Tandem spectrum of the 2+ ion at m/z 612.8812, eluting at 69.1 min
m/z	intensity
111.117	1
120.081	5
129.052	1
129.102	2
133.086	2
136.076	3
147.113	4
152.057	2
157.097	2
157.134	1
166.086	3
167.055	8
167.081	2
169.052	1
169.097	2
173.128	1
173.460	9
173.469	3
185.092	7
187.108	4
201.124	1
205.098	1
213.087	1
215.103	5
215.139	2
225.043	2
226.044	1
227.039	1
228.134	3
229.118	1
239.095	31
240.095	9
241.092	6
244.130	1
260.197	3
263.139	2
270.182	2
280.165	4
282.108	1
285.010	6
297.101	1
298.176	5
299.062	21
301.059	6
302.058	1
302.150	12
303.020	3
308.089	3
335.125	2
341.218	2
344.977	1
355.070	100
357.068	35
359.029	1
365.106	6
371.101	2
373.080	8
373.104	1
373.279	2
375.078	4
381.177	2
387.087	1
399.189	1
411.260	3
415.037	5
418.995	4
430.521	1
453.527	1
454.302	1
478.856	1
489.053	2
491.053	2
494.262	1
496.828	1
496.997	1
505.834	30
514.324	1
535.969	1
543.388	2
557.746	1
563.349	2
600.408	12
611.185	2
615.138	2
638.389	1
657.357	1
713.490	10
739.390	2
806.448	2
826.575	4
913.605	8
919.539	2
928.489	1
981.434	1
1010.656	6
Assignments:
147.113 y1 +K
260.197 y2 +L
373.279 y3 +I
543.388 y5 +GI
600.408 y6 +G
713.490 y7 +L
826.575 y8 +I
913.605 y9 +S
1010.656 y10 +P
505.834 y10++
563.349 y11++ +D
215.103 b2 +VD
399.189 b4 +PS
739.390 b8
129.102 y1-H2O
496.828 y10-H2O++
381.177 b4-H2O
494.262 b5-H2O
187.108 a2
228.134 internal-LGG
280.165 internal-PSI-H2O
298.176 internal-PSI
341.218 internal-ILGG
411.260 internal-PSIL
Leading candidate: VDPSILGGIILK
P(correct): 0.99
Next best: none
Mods: none | Precursor mass error: -0.9 ppm | Share of listed intensity explained: 24% | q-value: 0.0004 | Residues whose order the peaks leave open: none

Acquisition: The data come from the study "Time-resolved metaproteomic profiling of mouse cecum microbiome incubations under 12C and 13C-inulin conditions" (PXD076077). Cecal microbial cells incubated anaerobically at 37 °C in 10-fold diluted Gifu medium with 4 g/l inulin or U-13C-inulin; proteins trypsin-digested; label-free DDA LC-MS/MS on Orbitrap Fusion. Digested with trypsin. The instrument was Orbitrap Fusion, and the fragmentation method was HCD.